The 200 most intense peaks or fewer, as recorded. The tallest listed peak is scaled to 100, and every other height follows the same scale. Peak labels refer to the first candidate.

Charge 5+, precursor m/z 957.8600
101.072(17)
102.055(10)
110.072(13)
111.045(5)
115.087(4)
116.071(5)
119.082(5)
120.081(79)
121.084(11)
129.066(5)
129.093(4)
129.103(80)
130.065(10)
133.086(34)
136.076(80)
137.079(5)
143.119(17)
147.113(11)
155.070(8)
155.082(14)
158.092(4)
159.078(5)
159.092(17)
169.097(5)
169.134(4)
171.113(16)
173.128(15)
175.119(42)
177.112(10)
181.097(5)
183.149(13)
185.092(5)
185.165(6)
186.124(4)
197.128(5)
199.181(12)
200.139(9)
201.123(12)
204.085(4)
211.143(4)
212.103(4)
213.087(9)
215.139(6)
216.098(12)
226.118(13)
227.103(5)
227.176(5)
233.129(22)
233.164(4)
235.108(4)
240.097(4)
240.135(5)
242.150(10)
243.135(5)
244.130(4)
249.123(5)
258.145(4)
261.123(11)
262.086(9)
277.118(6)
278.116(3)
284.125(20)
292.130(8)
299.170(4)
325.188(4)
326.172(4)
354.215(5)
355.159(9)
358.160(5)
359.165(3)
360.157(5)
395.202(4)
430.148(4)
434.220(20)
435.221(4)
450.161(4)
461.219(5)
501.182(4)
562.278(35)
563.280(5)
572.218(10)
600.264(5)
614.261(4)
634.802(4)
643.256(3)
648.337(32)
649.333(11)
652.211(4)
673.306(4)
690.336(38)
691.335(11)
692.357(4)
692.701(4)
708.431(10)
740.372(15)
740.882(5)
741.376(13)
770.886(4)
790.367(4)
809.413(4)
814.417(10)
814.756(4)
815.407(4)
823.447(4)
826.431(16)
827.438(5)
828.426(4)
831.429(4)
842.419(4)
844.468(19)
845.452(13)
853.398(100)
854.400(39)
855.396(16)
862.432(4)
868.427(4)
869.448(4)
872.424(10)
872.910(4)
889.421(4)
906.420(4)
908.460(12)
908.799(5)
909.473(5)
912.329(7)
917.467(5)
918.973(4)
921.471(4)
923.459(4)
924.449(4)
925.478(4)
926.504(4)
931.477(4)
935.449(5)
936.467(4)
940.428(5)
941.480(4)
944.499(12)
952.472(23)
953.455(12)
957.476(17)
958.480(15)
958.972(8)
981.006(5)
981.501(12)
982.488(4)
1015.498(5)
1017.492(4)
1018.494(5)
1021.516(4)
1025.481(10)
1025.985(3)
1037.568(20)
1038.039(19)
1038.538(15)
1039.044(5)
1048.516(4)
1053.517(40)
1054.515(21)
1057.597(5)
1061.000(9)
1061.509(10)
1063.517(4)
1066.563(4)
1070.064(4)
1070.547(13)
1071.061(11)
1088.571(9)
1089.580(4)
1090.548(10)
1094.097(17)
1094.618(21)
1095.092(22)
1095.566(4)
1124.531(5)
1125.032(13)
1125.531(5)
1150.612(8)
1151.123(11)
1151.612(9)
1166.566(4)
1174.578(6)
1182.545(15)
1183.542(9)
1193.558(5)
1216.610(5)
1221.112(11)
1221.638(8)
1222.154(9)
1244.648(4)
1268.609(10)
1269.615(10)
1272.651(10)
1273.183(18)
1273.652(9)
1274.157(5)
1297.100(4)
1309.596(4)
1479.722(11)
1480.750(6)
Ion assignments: 175.119 y1+; 434.220 y3+; 562.278 y4+; 690.336 y5+; 853.398 y6+; 952.472 y7+; 1053.517 y8+; 1182.545 y9+; 262.086 b2+; 461.219 b4+; 831.429 b7+; 1057.597 b9+; 1479.722 b13+; 740.372 b13++; 981.006 b17++; 1037.568 b18++; 1094.097 b19++; 1272.651 b22++; 158.092 y1-NH3+; 673.306 y5-NH3+; 935.449 y7-NH3+; 814.417 b7-NH3+; 926.504 b8-H2O+; 908.460 b16-NH3++; 240.135 int LGS-H2O; 258.145 int LGS; 354.215 int PQK; 358.160 int IED; 101.072 immonium Q; 102.055 immonium E; 120.081 immonium F; 136.076 immonium Y; 121.084 immonium F iso1; 137.079 immonium Y iso1; 435.221 y3+ iso1; 563.280 y4+ iso1; 691.335 y5+ iso1; 854.400 y6+ iso1; 855.396 y6+ iso2; 981.501 b17++ iso1; 1054.515 y8+ iso1; 1183.542 y9+ iso1
Proposed peptide: TC[+57.0215]KAKIELLGSYDPQKQLIIEDPYYGN[+0.9840]DSDFETVYQQC[+57.0215]VR
Estimated confidence: 0.50
Other possibilities: TC[+57.0215]KAKIELLGSYDPQKQLIIEDPYYGNDSDFETVYQQC[+57.0215]VR at M+1 (confidence 0.20); TC[+57.0215]KAKIELLGSYDPQ[+0.9840]KQLIIEDPYYGNDSDFETVYQQC[+57.0215]VR (confidence 0.10); TC[+57.0215]KAKIELLGSYDPQKQ[+0.9840]LIIEDPYYGNDSDFETVYQQC[+57.0215]VR (confidence 0.10)
Protein: Low molecular weight phosphotyrosine protein phosphatase (ACP1, P24666)
Residues: 109-148
Organism: Homo sapiens

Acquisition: The sample originates from Homo sapiens. Sample details: material: peripheral blood mononuclear cells; treatment: untreated control; extract: cytoplasmic proteins; method: LC-MS/MS, Q Exactive. enzyme=trypsin. Acquired with HCD fragmentation.